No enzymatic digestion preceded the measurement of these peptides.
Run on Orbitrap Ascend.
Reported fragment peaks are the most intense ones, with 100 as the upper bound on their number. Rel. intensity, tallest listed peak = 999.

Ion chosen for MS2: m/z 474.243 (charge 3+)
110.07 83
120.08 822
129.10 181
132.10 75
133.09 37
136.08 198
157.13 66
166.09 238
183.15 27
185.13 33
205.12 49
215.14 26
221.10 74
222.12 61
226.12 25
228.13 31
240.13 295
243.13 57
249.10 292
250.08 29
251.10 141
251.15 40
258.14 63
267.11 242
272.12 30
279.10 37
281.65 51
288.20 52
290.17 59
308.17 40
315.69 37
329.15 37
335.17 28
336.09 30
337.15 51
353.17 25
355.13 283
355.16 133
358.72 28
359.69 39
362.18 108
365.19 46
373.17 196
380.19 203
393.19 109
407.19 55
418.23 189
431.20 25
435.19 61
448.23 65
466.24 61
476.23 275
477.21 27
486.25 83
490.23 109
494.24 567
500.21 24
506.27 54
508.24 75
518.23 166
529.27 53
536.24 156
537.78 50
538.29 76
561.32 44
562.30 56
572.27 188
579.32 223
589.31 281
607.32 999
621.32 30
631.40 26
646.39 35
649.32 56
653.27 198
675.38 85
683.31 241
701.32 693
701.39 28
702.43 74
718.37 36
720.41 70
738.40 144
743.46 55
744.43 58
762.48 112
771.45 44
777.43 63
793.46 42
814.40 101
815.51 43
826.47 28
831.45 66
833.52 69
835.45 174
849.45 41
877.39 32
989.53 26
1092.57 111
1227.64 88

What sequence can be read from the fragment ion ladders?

The precursor ion at m/z 474.243 carries charge 3+, so its neutral mass is 1419.707 Da.

y ions in order from the C-terminus, measured from water plus a proton (19.018):
y1 166.09: +147.07 = F
y2 329.15: +163.06 = Y
y4 572.27: +243.12 = a gap that fits D + K, or G + W, or R + S (order open)
y5 701.32: +129.05 = E
y6 814.40: +113.08 = L/I
Last y -> MH+ (whole peptide): 606.31 = residues not identified by this step

b series, read from the N-terminus, starting from a proton (1.007):
b2 267.11: +266.10 = a gap that fits E + H (order open)
b3 380.19: +113.08 = L/I
b4 494.24: +114.05 = N
b5 607.32: +113.08 = L/I
b6 720.41: +113.09 = L/I
b7 849.45: +129.04 = E
b9 1092.57: +243.12 = a gap that fits D + K, or G + W, or R + S (order open)
Gap from the last b ion to MH+ - H2O: 310.13 = a gap that fits F + Y (order open)

That gives [266.10]LNLLE[243.12]YF; these steps do not settle the rest. Leu and Ile weigh the same, so both are written L.

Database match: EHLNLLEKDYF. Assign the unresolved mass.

266.10 Da is EH, whose residues add up to 266.102.
243.12 Da is KD, whose residues add up to 243.122.
Its calculated mass is 1419.703 Da, and the precursor gives 1419.707.

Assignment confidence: 0.99
Peaks accounted for:
* 607.32 = b5+
* 120.08 = imm. F
* 701.32 = y5+
* 494.24 = b4+
* 240.13 = int EK-H2O
* 249.10 = b2-H2O+
* 589.31 = b5-H2O+
* 476.23 = b4-H2O+
* 267.11 = b2+
* 683.31 = y5-H2O+
* 166.09 = y1+
* 579.32 = a5+
* 380.19 = b3+
* 136.08 = imm. Y
* 373.17 = int EKD
* 572.27 = y4+
* 536.24 = int EKDY
* 251.10 = int DY-CO
* 355.16 = int EKD-H2O
* 1092.57 = b9+
* 362.18 = b3-H2O+
* 814.40 = y6+
* 110.07 = imm. H
* 486.25 = int LEKD
* 720.41 = b6+
* 258.14 = int EK
* 466.24 = a4+
* 243.13 = int LE
* 407.19 = int KDY
* 537.78 = b9-H2O++
* 365.19 = int HLN
* 849.45 = b7+
* 251.15 = int HL
* 329.15 = y2+
* 279.10 = int DY
* 228.13 = int LN
* 477.21 = b4-NH3+
* 215.14 = int LE-CO